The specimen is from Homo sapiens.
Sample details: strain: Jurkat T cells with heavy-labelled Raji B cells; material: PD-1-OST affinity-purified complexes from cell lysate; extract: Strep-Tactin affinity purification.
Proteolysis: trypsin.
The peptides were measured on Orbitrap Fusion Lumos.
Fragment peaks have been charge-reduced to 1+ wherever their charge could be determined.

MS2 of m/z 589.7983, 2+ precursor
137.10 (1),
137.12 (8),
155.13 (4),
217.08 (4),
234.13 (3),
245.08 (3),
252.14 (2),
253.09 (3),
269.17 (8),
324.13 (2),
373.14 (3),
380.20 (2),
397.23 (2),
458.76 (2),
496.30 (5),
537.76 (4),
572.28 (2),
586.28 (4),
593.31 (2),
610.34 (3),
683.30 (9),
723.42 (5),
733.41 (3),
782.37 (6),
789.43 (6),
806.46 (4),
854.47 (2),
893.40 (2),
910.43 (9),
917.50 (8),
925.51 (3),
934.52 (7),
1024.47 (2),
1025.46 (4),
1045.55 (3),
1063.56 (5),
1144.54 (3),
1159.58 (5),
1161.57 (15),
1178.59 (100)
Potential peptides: not identified
Measured neutral mass: 1177.582 Da